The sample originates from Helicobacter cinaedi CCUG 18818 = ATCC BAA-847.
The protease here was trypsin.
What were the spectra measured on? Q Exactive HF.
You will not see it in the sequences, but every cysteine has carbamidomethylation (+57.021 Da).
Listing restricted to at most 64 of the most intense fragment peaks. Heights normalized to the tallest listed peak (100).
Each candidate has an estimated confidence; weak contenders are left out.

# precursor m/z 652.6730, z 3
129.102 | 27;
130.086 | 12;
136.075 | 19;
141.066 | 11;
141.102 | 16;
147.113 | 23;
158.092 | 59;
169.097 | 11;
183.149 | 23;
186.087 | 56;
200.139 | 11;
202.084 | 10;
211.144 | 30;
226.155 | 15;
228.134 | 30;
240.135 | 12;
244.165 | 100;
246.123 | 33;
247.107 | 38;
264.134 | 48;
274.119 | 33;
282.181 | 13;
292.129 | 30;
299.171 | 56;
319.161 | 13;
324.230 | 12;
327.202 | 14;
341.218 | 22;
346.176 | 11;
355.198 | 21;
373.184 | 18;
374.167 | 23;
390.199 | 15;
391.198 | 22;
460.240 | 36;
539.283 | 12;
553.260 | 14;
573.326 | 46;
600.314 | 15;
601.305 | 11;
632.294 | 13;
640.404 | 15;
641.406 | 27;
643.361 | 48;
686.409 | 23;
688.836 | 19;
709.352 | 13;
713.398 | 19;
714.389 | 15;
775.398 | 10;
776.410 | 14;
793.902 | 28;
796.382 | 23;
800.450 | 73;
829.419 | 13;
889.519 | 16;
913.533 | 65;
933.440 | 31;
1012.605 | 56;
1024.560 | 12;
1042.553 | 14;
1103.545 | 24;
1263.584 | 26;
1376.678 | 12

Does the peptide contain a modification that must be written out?
No, none to report.

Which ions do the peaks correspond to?
y1 = 147.11; y3 = 319.16; y4 = 390.20; y5 = 553.26; y7 = 709.35; y8 = 796.38; y9 = 933.44; y11 = 1103.55; y12 = 1263.58; y12^2 = 632.29; y13^2 = 688.84; y15^2 = 793.90; y16^2 = 829.42; b2 = 186.09; b3 = 299.17; y1-H2O = 129.10; y1-NH3 = 130.09; y7-H2O^2 = 346.18; b15-NH3^2 = 775.40; a2 = 158.09; int(IAP) = 282.18; int(YAG) = 292.13; int(PLL) = 324.23; int(GVYA) = 391.20; imm Y = 136.08

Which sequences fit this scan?
NAIAPLLCGIHSGVYAGDK
Confidence: 99%
Alternative assignments: none

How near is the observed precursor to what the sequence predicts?
Taking 652.6718 as the calculated m/z, the error equals +1.9 ppm.

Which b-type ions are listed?
b2 and b3.